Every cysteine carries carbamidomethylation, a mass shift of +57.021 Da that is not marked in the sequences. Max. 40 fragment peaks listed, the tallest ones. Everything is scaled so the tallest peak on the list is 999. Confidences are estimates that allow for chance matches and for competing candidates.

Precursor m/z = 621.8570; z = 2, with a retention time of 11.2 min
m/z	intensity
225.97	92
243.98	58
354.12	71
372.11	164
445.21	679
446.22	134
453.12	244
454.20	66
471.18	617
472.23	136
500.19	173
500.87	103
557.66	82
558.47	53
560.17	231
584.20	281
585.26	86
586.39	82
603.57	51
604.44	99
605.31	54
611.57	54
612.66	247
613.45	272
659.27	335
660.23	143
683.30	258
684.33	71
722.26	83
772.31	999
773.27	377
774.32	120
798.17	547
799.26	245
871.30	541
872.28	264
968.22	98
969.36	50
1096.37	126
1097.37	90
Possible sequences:
- AGDKVIVDGLQK - near certain
Modified residues: none; Molecular formula: C54H95N15O18; Mass error: +1.2 ppm; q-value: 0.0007; Observed mass: 1241.699 Da; Residues the ladder does not order: A1-G2, G9-K12
Peak labels:
| m/z | ion |
|---|---|
| 225.97 | b3-H2O |
| 243.98 | b3 |
| 354.12 | b4-H2O |
| 372.11 | b4 |
| 445.21 | y4 |
| 446.22 | y4 M+1 |
| 453.12 | b5-H2O |
| 471.18 | b5 |
| 472.23 | b5 M+1 |
| 500.19 | y9++ |
| 557.66 | y10++ |
| 560.17 | y5 |
| 584.20 | b6 |
| 585.26 | b6 M+1 |
| 612.66 | precursor-H2O++ |
| 659.27 | y6 |
| 660.23 | y6 M+1 |
| 683.30 | b7 |
| 684.33 | b7 M+1 |
| 772.31 | y7 |
| 773.27 | y7 M+1 |
| 798.17 | b8 |
| 799.26 | b8 M+1 |
| 871.30 | y8 |
| 872.28 | y8 M+1 |

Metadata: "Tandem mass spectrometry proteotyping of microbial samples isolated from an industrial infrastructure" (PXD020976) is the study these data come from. The digesting enzyme was trypsin. Acquisition was done on LTQ Orbitrap. Fragment m/z values are accurate only to about 0.5.